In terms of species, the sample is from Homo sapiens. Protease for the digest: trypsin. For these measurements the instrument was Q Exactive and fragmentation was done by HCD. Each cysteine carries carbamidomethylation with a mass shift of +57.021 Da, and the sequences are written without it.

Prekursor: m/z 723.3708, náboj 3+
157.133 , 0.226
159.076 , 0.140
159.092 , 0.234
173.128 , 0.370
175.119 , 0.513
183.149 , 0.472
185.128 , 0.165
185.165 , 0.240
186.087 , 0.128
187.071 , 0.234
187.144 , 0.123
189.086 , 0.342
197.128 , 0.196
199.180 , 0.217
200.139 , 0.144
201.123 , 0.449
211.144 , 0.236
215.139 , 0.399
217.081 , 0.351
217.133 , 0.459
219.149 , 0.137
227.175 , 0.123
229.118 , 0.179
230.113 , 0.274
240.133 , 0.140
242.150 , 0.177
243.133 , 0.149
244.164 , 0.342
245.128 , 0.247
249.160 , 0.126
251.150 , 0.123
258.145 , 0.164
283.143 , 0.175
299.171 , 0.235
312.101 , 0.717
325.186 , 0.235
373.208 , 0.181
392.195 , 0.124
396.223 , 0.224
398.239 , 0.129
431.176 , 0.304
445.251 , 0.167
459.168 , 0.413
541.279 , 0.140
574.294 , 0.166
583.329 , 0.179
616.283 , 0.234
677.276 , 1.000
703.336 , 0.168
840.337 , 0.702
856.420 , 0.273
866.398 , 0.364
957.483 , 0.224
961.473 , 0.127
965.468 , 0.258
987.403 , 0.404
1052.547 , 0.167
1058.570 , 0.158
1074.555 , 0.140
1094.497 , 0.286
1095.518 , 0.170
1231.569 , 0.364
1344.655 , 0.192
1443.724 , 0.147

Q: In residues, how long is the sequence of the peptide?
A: Length: 20 residues.

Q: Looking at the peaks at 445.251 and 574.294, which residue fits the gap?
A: Gap of 129.043 observed, consistent with residue mass 129.043 for glutamate (E).

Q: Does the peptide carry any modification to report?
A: Modifications to report: none.

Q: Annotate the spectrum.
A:
y1 +R	175.119
y5	445.251
y6 +E	574.294
y7 +E	703.336
y8 +Y	866.398
y9 +V	965.468
y11 +HE	1231.569
y11²⁺	616.283
y12 +I	1344.655
y13 +V	1443.724
b2 +DT	217.081
a2	189.086
internal-LNA	299.171
internal-PLN	325.186
internal-PLNA	396.223
internal-NAIV	398.239

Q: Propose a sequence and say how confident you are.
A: {"DTPLNAIVIHEVYEEGAAAR": "secure, 99%"}

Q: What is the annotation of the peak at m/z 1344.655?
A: Identity of m/z 1344.655: y12 - the last 12 residues (IHEVYEEGAAAR), charge 1+.